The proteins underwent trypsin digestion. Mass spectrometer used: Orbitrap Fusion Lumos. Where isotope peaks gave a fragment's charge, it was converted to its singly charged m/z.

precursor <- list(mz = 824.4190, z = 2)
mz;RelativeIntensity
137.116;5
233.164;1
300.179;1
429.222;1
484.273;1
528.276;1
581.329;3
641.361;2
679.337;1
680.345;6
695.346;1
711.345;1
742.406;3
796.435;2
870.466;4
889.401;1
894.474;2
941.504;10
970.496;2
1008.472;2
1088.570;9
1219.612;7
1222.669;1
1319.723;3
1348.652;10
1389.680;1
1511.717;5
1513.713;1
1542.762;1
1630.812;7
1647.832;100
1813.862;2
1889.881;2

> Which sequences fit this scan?
K[Label:13C(6)15N(2)]YEMFAQTLQQSR[Label:13C(6)15N(4)]
P(correct): 99%
Also possible: none

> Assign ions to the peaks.
528.276 = y4, 641.361 = y5, 742.406 = y6, 870.466 = y7, 941.504 = y8, 1088.570 = y9, 1219.612 = y10, 1348.652 = y11, 1511.717 = y12, 300.179 = b2, 429.222 = b3, 889.401 = b7-17, 1647.832 = p

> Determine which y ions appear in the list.
y4, y5, y6, y7, y8, y9, y10, y11 and y12.

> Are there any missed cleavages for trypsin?
No, none.

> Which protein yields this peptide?
Transitional endoplasmic reticulum ATPase (VCP, P55072), residues 754 to 766.